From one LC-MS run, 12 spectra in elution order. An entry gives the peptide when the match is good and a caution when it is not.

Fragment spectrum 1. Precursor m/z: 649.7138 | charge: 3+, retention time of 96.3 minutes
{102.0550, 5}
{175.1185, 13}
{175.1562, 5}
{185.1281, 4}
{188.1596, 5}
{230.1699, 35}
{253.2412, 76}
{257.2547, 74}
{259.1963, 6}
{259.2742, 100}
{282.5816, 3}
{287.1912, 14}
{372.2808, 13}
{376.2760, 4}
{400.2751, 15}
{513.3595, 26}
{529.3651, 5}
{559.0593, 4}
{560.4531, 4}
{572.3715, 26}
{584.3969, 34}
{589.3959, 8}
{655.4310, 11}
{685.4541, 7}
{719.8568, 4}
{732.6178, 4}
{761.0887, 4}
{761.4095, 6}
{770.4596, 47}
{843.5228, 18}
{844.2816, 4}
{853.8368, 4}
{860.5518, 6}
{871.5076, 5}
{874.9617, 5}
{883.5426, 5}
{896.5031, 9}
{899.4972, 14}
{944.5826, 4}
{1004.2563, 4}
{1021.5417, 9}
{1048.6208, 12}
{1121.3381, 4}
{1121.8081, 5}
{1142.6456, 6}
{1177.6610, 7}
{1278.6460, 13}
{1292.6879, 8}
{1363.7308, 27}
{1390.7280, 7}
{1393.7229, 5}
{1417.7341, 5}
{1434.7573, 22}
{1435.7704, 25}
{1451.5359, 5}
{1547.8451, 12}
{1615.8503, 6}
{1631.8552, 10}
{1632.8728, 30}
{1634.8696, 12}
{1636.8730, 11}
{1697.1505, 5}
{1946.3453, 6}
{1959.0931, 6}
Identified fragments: no assignments
Call: no peptide assigned

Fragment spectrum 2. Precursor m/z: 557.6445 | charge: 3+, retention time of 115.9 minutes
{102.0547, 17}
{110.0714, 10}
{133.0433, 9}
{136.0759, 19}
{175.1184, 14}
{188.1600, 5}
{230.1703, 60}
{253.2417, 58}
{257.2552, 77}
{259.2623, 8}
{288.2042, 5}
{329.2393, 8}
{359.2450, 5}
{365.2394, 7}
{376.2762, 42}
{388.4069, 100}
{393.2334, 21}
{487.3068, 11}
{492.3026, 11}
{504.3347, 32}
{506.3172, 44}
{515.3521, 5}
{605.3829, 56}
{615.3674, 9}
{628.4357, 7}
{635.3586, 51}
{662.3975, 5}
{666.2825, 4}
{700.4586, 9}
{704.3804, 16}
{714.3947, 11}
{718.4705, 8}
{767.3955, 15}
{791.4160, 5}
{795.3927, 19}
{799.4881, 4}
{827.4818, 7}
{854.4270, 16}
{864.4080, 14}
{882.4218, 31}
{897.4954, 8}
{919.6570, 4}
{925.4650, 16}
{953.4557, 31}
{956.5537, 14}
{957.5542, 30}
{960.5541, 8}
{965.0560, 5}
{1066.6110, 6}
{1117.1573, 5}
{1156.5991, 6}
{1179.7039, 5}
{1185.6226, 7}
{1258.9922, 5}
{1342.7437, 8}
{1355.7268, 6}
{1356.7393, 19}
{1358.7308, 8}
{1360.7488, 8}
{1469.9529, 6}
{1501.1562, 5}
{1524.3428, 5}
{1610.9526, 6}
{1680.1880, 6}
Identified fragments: 376.2762 y1 +K[TMT6plex], 504.3347 y2 +Q, 605.3829 y3 +T, 718.4705 y4 +L, 393.2334 b1 +[TMT6plex]-Y, 492.3026 b2 +V, 635.3586 b3 +E[Methyl], 795.3927 b4 +C[Carbamidomethyl], 882.4218 b5 +S, 953.4557 b6 +A, 487.3068 y2-NH3, 700.4586 y4-H2O, 864.4080 b5-H2O, 365.2394 a1, 767.3955 a4, 854.4270 a5, 925.4650 a6, 133.0433 imm. C(cam), 136.0759 imm. Y, 230.1703 cleaved tag
Call: [TMT6plex]-YVE[Methyl]C[Carbamidomethyl]SALTQK[TMT6plex] 0.80

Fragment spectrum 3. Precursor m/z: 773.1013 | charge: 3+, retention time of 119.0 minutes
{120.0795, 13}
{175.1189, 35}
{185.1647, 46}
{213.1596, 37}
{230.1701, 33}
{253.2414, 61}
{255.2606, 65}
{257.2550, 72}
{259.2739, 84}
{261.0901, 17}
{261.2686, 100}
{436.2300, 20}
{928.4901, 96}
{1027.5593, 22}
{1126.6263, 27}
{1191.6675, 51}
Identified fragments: 175.1189 y1 +R, 436.2300 y3 +NF, 1191.6675 y8, 213.1596 b2 +IV, 928.4901 b8, 1027.5593 b9 +V, 1126.6263 b10 +V, 185.1647 a2, 261.0901 int ME, 120.0795 imm. F, 230.1701 cleaved tag
Call: IVMELRADVVPK[TMT6plex]TAENFR 0.90
Modifications: a TMT 6/10/11-plex tag on K12; Cleavages seen: 6 of 17; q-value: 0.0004; Species: Mytilus galloprovincialis

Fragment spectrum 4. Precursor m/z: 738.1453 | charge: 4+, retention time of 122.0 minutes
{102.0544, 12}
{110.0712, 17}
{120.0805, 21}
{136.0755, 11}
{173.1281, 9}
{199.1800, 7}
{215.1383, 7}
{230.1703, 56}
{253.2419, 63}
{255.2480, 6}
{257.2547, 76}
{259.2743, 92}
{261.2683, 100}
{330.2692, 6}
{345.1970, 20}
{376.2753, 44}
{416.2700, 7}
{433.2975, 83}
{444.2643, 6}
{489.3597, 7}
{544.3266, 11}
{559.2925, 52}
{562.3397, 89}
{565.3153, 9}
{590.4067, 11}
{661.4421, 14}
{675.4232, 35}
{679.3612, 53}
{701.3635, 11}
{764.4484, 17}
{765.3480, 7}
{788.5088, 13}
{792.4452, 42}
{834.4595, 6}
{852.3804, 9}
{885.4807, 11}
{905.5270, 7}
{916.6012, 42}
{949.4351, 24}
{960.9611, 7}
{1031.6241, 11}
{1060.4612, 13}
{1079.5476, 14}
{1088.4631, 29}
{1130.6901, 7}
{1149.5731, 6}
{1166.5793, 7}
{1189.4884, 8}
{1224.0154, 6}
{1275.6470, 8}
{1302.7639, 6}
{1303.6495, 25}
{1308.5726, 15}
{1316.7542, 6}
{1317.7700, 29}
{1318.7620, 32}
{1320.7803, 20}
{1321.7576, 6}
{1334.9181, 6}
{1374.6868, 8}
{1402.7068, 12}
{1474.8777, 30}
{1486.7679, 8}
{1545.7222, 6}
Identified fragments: 376.2753 y1 +K[TMT6plex], 433.2975 y2 +G, 562.3397 y3 +E, 675.4232 y4 +L, 788.5088 y5 +L, 1079.5476 b7, 1166.5793 b8 +S, 1303.6495 b9 +H, 1402.7068 b10 +V, 416.2700 y2-NH3, 544.3266 y3-H2O, 1149.5731 b8-NH3, 1275.6470 a9, 102.0544 imm. E, 110.0712 imm. H, 136.0755 imm. Y, 230.1703 cleaved tag
Call: YNTEDK[TMT6plex]VSHVSTGGGASLELLEGK[TMT6plex] 0.90
Modifications: a TMT 6/10/11-plex tag on K6 and a TMT 6/10/11-plex tag on K24; Cleavages seen: 9 of 23; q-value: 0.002; Species: Mytilus galloprovincialis

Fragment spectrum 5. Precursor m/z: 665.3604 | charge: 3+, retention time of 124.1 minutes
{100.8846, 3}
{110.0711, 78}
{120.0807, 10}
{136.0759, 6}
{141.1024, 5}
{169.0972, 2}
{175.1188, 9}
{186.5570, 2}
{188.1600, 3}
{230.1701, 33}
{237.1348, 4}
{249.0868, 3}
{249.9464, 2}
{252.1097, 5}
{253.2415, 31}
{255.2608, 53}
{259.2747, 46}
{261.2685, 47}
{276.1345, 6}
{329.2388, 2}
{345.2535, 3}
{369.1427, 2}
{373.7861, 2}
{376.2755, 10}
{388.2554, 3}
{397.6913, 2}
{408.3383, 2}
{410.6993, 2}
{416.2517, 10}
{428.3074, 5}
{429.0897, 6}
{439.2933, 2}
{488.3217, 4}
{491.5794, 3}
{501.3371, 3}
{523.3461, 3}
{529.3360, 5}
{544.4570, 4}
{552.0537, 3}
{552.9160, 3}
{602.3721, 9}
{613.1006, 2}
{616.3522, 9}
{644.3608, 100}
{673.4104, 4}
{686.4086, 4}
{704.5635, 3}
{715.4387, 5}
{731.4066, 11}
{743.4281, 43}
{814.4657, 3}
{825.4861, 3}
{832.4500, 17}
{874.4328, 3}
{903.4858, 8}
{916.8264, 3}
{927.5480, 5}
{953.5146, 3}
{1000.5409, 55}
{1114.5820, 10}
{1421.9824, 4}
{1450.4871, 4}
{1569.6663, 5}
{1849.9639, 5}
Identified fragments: 175.1188 y1 +R, 731.4066 y6, 832.4500 y7 +T, 903.4858 y8 +A, 1000.5409 y9 +P, 1114.5820 y10 +N, 416.2517 b1 +[TMT6plex]-W, 529.3360 b2 +I, 644.3608 b3 +D, 743.4281 b4 +V, 388.2554 a1, 501.3371 a2, 141.1024 int PA-CO, 169.0972 int PA, 237.1348 int VH, 252.1097 int HN, 110.0711 imm. H, 230.1701 cleaved tag
Call: [TMT6plex]-WIDVHNPATNE[Methyl]VVTR 0.75

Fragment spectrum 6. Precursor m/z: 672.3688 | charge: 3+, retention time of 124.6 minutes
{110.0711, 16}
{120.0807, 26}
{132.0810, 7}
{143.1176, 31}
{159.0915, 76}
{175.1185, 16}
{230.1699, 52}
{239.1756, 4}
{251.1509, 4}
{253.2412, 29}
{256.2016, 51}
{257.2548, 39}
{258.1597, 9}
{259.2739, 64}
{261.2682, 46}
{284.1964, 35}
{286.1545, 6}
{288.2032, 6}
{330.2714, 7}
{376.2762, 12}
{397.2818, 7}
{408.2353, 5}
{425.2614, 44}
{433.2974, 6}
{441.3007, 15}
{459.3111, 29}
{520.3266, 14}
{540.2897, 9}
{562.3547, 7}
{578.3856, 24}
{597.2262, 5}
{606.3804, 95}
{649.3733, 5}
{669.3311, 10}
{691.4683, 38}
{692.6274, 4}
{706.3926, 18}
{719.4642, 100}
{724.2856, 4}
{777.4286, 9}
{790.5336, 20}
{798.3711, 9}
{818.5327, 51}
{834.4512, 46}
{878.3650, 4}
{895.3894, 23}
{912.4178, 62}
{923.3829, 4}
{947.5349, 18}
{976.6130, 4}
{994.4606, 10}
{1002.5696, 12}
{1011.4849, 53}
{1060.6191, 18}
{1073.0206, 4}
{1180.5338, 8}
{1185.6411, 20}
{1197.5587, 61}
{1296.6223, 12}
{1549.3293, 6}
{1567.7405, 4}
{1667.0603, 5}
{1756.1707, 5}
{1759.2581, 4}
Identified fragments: 175.1185 y1 +R, 288.2032 y2 +L, 425.2614 y3 +H, 540.2897 y4 +D, 669.3311 y5 +E, 798.3711 y6 +E, 912.4178 y7 +N, 1011.4849 y8 +V, 1197.5587 y9 +W, 1296.6223 y10 +V, 459.3111 b2 +K[TMT6plex]T, 606.3804 b3 +F, 719.4642 b4 +L, 818.5327 b5 +V, 408.2353 y3-NH3, 895.3894 y7-NH3, 994.4606 y8-NH3, 1180.5338 y9-NH3, 441.3007 b2-H2O, 330.2714 a1, 578.3856 a3, 691.4683 a4, 790.5336 a5, 251.1509 int HL, 258.1597 int VW-CO, 286.1545 int VW, 110.0711 imm. H, 120.0807 imm. F, 159.0915 imm. W, 230.1699 cleaved tag
Call: K[TMT6plex]TFLVWVNEEDHLR 0.75 or [TMT6plex]-KTFLVWVNEEDHLR 0.20
These differ only in where the modification sits.

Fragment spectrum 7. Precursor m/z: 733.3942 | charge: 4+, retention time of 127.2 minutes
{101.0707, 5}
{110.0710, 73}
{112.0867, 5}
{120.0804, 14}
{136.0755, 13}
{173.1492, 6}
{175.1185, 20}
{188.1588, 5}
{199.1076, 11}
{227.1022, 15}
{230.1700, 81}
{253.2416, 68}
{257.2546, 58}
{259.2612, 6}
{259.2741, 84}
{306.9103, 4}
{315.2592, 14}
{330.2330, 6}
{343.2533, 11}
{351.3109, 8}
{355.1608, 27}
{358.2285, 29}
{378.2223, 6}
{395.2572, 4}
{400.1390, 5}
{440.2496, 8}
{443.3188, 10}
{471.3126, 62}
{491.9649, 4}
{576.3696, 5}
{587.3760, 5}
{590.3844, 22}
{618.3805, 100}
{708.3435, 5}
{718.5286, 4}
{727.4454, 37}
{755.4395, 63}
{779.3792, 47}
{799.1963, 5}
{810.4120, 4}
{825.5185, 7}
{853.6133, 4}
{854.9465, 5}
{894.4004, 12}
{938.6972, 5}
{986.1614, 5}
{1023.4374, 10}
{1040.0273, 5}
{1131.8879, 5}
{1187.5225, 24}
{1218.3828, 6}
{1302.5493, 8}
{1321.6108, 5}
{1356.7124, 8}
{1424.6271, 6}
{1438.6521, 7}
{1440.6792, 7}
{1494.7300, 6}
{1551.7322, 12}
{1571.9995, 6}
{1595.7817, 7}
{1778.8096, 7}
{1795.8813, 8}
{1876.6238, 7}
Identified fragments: 175.1185 y1 +R, 708.3435 y6, 779.3792 y7 +A, 894.4004 y8 +D, 1494.7300 y11 +GK[TMT6plex]E[Carbamidomethyl], 1595.7817 y12 +T, 854.9465 y13 2+ +I, 1040.0273 y16 2+ +EQL, 358.2285 b1 +[TMT6plex]-Q, 471.3126 b2 +L, 618.3805 b3 +F, 755.4395 b4 +H, 378.2223 b4 2+, 330.2330 a1, 443.3188 a2, 590.3844 a3, 727.4454 a4, 199.1076 int PE-CO, 227.1022 int PE, 355.1608 int PEQ, 101.0707 imm. Q, 110.0710 imm. H, 112.0867 imm. R-NH3, 120.0804 imm. F, 136.0755 imm. Y, 230.1700 cleaved tag
Call: [TMT6plex]-QLFHPEQLITGK[TMT6plex]E[Carbamidomethyl]DAANNYAR 0.50 or [TMT6plex]-QLFHPE[Carbamidomethyl]QLITGK[TMT6plex]EDAANNYAR 0.10 or [TMT6plex]-QLFHPEQLITGK[TMT6plex]ED[Carbamidomethyl]AANNYAR 0.05
These differ only in where the modification sits.

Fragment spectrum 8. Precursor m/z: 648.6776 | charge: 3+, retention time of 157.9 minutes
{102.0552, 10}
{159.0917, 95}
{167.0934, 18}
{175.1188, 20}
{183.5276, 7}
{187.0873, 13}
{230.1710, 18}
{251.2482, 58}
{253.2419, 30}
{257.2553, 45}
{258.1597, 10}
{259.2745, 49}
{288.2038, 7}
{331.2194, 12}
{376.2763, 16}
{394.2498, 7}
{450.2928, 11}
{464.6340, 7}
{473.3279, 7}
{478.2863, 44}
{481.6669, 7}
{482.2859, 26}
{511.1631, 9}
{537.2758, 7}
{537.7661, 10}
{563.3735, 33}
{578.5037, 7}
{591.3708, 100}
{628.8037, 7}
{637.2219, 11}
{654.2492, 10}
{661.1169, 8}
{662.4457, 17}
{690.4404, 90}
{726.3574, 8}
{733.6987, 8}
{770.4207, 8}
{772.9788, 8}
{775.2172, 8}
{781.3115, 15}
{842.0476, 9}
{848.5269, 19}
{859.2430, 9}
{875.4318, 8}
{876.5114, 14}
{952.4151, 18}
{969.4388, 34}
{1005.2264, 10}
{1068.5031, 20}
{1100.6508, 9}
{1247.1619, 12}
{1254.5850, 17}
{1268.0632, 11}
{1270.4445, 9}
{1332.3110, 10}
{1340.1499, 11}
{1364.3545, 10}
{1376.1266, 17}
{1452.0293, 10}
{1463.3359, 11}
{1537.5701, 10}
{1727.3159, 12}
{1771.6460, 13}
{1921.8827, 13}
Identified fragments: 175.1188 y1 +R, 288.2038 y2 +L, 482.2859 y3 +H[Carbamidomethyl], 726.3574 y5 +ED, 969.4388 y7 +NE, 1068.5031 y8 +V, 1254.5850 y9 +W, 331.2194 b1 +[TMT6plex]-T, 478.2863 b2 +F, 591.3708 b3 +L, 690.4404 b4 +V, 876.5114 b5 +W, 952.4151 y7-NH3, 450.2928 a2, 563.3735 a3, 662.4457 a4, 848.5269 a5, 102.0552 imm. E, 159.0917 imm. W, 230.1710 cleaved tag
Call: [TMT6plex]-TFLVWVNEEDH[Carbamidomethyl]LR 0.75

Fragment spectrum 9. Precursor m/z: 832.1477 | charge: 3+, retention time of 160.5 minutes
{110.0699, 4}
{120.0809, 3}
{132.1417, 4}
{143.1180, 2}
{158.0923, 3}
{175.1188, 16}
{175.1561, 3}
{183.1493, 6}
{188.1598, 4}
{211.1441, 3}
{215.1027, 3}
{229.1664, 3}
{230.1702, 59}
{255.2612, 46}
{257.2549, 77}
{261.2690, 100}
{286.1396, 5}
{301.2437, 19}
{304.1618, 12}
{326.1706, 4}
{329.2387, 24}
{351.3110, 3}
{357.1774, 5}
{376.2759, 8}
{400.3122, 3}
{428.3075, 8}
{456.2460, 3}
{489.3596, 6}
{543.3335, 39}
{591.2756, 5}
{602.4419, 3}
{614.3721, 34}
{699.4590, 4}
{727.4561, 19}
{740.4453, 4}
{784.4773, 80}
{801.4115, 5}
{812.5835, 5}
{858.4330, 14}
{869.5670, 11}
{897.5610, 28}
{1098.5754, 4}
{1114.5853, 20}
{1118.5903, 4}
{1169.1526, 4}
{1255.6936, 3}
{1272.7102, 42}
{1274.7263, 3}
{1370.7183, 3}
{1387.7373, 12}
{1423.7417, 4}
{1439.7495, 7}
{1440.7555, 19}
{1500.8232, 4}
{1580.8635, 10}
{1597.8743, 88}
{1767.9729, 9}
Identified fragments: no assignments
Call: unknown

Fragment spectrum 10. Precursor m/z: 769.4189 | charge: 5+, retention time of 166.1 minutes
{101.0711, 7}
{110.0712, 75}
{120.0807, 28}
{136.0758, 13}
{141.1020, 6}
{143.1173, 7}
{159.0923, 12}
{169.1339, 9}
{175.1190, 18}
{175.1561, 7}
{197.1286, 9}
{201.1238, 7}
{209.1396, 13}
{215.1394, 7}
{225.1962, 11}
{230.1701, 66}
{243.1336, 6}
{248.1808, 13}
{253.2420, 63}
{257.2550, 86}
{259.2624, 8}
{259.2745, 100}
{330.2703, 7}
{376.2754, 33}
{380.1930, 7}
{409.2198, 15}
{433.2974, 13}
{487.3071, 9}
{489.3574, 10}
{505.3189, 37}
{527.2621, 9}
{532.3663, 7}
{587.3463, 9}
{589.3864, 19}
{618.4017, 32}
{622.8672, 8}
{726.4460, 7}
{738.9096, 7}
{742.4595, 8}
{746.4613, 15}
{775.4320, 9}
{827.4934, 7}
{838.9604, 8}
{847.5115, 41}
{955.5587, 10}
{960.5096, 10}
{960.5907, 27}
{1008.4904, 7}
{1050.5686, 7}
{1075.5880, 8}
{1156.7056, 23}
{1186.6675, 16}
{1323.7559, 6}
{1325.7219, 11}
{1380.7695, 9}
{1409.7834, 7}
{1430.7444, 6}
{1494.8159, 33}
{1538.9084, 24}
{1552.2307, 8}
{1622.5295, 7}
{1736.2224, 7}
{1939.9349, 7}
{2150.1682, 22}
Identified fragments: 376.2754 y1 +K[TMT6plex], 433.2974 y2 +G, 532.3663 y3 +V, 589.3864 y4 +G, 726.4460 y5 +H, 827.4934 y6 +T, 955.5587 y7 +Q, 587.3463 b6 2+, 622.8672 b7 2+ +A, 1494.8159 b9 +YS, 738.9096 b9-H2O 2+, 380.1930 int PPAN, 527.2621 int PPANF, 101.0711 imm. Q, 110.0712 imm. H, 120.0807 imm. F, 136.0758 imm. Y, 230.1701 cleaved tag
Call: [TMT6plex]-K[TMT6plex]QTLEDAYSPPANFLEIDIADPQTHGVGK[TMT6plex] with an M+1 precursor 0.90
Modifications: a TMT 6/10/11-plex tag on the N-terminus, a TMT 6/10/11-plex tag on K1 and a TMT 6/10/11-plex tag on K29; Cleavages seen: 10 of 28; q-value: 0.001; Species: Mytilus galloprovincialis

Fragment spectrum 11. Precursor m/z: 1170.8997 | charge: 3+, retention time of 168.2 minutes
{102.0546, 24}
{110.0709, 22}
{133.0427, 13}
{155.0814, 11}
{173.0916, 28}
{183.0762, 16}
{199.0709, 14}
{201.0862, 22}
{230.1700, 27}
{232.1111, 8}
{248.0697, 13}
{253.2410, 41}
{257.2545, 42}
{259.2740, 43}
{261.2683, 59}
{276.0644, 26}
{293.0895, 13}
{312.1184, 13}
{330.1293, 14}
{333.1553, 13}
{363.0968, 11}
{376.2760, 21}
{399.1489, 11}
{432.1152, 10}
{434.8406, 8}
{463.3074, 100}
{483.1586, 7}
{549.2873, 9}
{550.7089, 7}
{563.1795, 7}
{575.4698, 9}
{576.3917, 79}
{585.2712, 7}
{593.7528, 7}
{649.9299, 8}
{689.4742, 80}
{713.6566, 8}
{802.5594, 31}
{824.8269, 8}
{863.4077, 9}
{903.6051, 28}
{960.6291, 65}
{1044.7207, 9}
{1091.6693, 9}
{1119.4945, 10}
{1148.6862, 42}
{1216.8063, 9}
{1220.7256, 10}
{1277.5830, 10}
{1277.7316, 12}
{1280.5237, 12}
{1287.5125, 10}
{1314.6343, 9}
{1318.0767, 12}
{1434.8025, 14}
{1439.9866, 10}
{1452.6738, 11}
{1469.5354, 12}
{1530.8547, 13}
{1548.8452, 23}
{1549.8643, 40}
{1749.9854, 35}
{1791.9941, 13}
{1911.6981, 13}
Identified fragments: 376.2760 y1 +K[TMT6plex], 463.3074 y2 +S, 576.3917 y3 +I, 689.4742 y4 +L, 802.5594 y5 +L, 903.6051 y6 +T, 960.6291 y7 +G, 1091.6693 y8 +M, 1148.6862 y9 +G, 1548.8452 y15, 201.0862 b2 +EA, 330.1293 b3 +E, 1530.8547 y15-H2O, 183.0762 b2-H2O, 312.1184 b3-H2O, 399.1489 b4-H2O, 102.0546 a1, 173.0916 a2, 248.0697 int SC[Carbamidomethyl], 276.0644 int C[Carbamidomethyl]D, 333.1553 int QGF, 363.0968 int SC[Carbamidomethyl]D, 110.0709 imm. H, 133.0427 imm. C(cam), 230.1700 cleaved tag
Call: EAESC[Carbamidomethyl]DC[Carbamidomethyl]VQGFQLTHSLGGGTGAGMGTLLISK[TMT6plex] 0.90
Modifications: carbamidomethylation on C5, carbamidomethylation on C7 and a TMT 6/10/11-plex tag on K32; Cleavages seen: 12 of 31; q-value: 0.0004; Species: Mytilus galloprovincialis

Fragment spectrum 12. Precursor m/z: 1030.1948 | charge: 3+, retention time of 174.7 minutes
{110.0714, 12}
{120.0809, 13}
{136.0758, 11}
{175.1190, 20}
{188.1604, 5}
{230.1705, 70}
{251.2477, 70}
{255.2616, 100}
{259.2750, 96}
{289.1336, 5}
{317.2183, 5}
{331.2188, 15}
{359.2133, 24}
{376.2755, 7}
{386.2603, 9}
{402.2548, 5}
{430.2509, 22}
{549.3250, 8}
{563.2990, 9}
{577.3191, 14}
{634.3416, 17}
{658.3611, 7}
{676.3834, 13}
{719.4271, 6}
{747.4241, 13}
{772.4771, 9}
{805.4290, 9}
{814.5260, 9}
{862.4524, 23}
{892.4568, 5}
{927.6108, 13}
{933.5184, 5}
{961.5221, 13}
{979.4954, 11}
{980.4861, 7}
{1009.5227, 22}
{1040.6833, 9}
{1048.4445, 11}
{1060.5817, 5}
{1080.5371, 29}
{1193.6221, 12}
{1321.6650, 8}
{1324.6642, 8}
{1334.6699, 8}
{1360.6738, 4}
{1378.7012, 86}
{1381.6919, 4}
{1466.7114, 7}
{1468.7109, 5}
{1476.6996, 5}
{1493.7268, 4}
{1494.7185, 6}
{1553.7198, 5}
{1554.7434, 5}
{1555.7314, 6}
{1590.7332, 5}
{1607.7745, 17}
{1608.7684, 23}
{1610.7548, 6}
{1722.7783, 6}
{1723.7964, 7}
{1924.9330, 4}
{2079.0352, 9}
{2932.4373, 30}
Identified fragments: 175.1190 y1 +R, 563.2990 y5, 676.3834 y6 +L, 805.4290 y7 +E, 892.4568 y8 +S, 979.4954 y9 +S, 1080.5371 y10 +T, 1193.6221 y11 +I, 1378.7012 y13 +GQ, 1493.7268 y14 +N[Deamidated], 1607.7745 y15 +N, 359.2133 b1 +[TMT6plex]-E, 430.2509 b2 +A, 577.3191 b3 +F, 634.3416 b4 +G, 747.4241 b5 +L, 1009.5227 b7 +FD, 289.1336 y2-NH3, 1476.6996 y14-NH3, 1590.7332 y15-NH3, 331.2188 a1, 402.2548 a2, 549.3250 a3, 719.4271 a5, 120.0809 imm. F, 230.1705 cleaved tag, 1494.7185 y14 isotope, 1608.7684 y15 isotope
Call: [TMT6plex]-EAFGLFDK[TMT6plex]DNN[Deamidated]GQITSSELGTVMR 0.98
Modifications: a TMT 6/10/11-plex tag on the N-terminus, a TMT 6/10/11-plex tag on K8 and deamidation on N11; Cleavages seen: 17 of 23; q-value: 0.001

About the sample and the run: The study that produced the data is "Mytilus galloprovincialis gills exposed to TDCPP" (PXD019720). The biological source of the sample is Mytilus galloprovincialis. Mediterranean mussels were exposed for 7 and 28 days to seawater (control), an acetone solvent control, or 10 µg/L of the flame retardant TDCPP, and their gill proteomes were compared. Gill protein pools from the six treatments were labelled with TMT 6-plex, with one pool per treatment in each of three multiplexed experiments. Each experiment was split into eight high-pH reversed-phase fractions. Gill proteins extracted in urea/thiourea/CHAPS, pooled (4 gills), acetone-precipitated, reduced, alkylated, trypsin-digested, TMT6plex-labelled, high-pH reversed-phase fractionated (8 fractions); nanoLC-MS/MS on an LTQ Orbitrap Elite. Experimental condition: run type: fraction series; material: gills; mixed conditions: control, solvent control (acetone) and TDCPP 10 µg/L at 7 and 28 days; extract: high pH reversed-phase peptide fraction; fraction: fraction 5. Digest: trypsin. The data come from LTQ Orbitrap Elite.